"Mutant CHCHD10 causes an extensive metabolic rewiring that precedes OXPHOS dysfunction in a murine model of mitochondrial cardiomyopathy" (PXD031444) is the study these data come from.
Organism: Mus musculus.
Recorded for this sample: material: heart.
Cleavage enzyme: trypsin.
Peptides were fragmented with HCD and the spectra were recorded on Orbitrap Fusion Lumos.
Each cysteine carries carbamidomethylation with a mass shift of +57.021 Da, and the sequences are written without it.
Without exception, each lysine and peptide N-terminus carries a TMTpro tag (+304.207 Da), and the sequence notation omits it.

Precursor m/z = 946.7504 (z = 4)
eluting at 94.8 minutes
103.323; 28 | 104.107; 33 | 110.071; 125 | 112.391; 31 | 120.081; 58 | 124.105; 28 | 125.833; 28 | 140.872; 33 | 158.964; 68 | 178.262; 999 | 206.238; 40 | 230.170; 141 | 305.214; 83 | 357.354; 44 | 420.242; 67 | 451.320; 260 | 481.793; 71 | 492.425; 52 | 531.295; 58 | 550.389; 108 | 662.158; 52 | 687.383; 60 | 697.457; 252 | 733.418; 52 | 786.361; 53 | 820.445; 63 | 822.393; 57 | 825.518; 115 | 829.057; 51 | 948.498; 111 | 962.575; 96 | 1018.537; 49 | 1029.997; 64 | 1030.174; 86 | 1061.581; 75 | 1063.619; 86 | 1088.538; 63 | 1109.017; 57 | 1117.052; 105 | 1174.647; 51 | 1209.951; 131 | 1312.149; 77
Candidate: DWTDYDEKAQESVGIFEVTHQFVK
ID confidence: 90%
Mods: only the fixed ones | Formula: C154[13C]21H262N34[15N]6O52 | Mass error: +2.9 ppm | Share of listed intensity explained: 39% | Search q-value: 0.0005
Peak identities: 110.071 imm H, 120.081 imm F, 305.214 whole tag, 420.242 b(1), 451.320 y(1), 481.793 y(5)(2+), 550.389 y(2), 697.457 y(3), 822.393 b(4), 825.518 y(4), 962.575 y(5), 1029.997 b(12)-18(2+), 1063.619 y(6), 1088.538 b(13)(2+), 1117.052 b(14)(2+)